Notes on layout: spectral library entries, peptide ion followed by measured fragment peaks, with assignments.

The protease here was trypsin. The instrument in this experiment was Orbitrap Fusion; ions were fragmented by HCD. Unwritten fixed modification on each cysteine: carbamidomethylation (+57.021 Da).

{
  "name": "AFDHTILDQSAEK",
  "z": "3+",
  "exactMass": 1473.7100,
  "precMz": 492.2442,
  "mz": [120.081, 129.102, 130.086, 136.076, 147.113, 157.134, 159.076, 173.128, 175.119, 183.149, 185.129, 187.071, 191.118, 199.180, 201.123, 204.134, 215.139, 219.113, 225.098, 226.118, 229.118, 233.165, 239.113, 244.092, 253.093, 258.144, 276.155, 320.167, 329.171, 336.129, 347.193, 354.140, 428.261, 434.224, 439.229, 471.197, 494.308, 501.210, 520.302, 528.222, 544.269, 545.254, 554.234, 562.285, 572.245, 580.312, 613.308, 628.810, 639.324, 641.302, 652.330, 657.337, 667.320, 677.308, 685.328, 695.340, 702.846, 790.395, 799.399, 801.459, 903.476, 913.437, 1004.526, 1005.529],
  "RelativeIntensity": [1000, 591, 305, 499, 490, 226, 262, 129, 222, 199, 108, 113, 715, 106, 201, 185, 140, 120, 121, 139, 145, 171, 112, 164, 487, 296, 262, 223, 626, 104, 323, 158, 207, 550, 162, 164, 127, 107, 122, 125, 120, 475, 327, 496, 387, 100, 103, 122, 104, 107, 106, 163, 499, 979, 517, 150, 100, 310, 272, 159, 149, 129, 172, 190],
  "label": ["F immonium", "y1-18", "y1-17", "", "y1", "", "internal-SA", "", "", "", "", "", "a2", "", "internal-LD-28", "", "internal-TI", "b2", "internal-DH-28", "", "internal-LD", "", "internal-HT", "internal-DQ", "internal-DH", "y2-18", "y2", "", "", "internal-DHT-18", "y3", "internal-DHT", "", "y4", "", "b4", "", "internal-FDHT", "", "", "y5-18", "y5-17", "b5-18", "y5", "b5", "", "", "y11^2", "", "", "", "a6", "b6-18", "y6", "b6", "", "", "y7", "", "", "y8", "b8", "y9", "y9 isotope"]
}
Reliability: 99%

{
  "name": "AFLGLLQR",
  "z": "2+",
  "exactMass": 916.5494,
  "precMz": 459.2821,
  "mz": [120.081, 129.103, 129.139, 130.065, 130.086, 136.076, 143.118, 147.113, 149.045, 157.134, 158.092, 159.091, 167.056, 170.060, 171.113, 173.391, 175.119, 187.107, 187.144, 191.118, 197.129, 199.181, 201.123, 215.139, 219.113, 221.084, 225.043, 226.119, 229.118, 233.165, 239.095, 242.150, 248.160, 251.069, 251.103, 255.122, 260.197, 261.160, 263.635, 268.141, 269.125, 284.197, 286.151, 287.177, 299.061, 303.177, 330.166, 347.229, 384.268, 399.233, 415.608, 416.261, 443.248, 514.696, 529.345, 563.204, 569.341, 586.367, 607.380, 609.231, 640.356, 682.421, 699.451, 702.441],
  "RelativeIntensity": [673, 110, 59, 26, 49, 87, 45, 69, 32, 23, 23, 30, 28, 26, 54, 27, 187, 23, 202, 848, 28, 30, 43, 30, 389, 34, 41, 22, 26, 91, 43, 49, 34, 21, 26, 51, 24, 47, 25, 22, 23, 57, 69, 21, 56, 80, 43, 30, 61, 39, 31, 203, 35, 22, 114, 35, 28, 1000, 32, 21, 29, 21, 780, 69],
  "label": ["F immonium", "", "", "", "", "", "internal-LG-28", "", "", "", "y1-17", "", "", "", "internal-LG", "", "y1", "", "", "a2", "", "", "", "", "b2", "", "", "", "", "internal-FL-28", "", "internal-LQ", "", "", "", "", "", "internal-FL", "", "", "", "internal-LGL", "y2-17", "", "", "y2", "", "", "", "y3-17", "", "y3", "", "", "y4", "", "y5-17", "y5", "", "", "", "y6-17", "y6", ""]
}
Reliability: 99%

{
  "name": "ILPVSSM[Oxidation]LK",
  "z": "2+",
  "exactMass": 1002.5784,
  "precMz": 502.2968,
  "mz": [120.081, 129.066, 129.102, 130.086, 136.076, 143.118, 145.061, 147.113, 157.133, 158.092, 169.134, 171.113, 173.129, 173.391, 175.119, 183.113, 185.165, 186.087, 187.144, 197.129, 199.180, 201.087, 201.123, 215.139, 218.150, 226.118, 227.175, 229.118, 254.150, 260.198, 276.156, 285.671, 296.198, 299.062, 314.207, 345.224, 357.213, 380.206, 389.212, 425.215, 430.265, 454.231, 473.282, 492.772, 494.265, 496.253, 500.219, 517.297, 518.229, 570.334, 581.297, 582.396, 586.319, 603.351, 616.366, 660.368, 680.366, 713.419, 733.381, 773.447, 777.417, 792.131, 802.407, 888.476],
  "RelativeIntensity": [105, 36, 225, 72, 231, 38, 36, 137, 48, 34, 484, 67, 166, 82, 97, 93, 53, 39, 32, 262, 729, 32, 408, 35, 58, 43, 274, 201, 60, 57, 76, 50, 104, 39, 78, 36, 157, 63, 1000, 38, 37, 42, 43, 41, 53, 36, 32, 172, 40, 128, 652, 80, 37, 107, 89, 289, 259, 364, 32, 151, 618, 32, 39, 84],
  "label": ["", "", "y1-18", "y1-17", "", "", "", "y1", "", "", "internal-PV-28", "", "", "", "", "", "", "", "", "internal-PV", "a2", "", "", "", "", "", "b2", "", "", "y2", "", "", "", "", "", "", "y7-64^2", "y7-18^2", "y7^2", "", "y4-64", "", "", "", "y4", "", "", "y5-64", "internal-PVSSM[Oxidation]", "", "y5", "", "", "", "y6-64", "", "y6", "y7-64", "", "", "y7", "", "", ""]
}
Reliability: 99%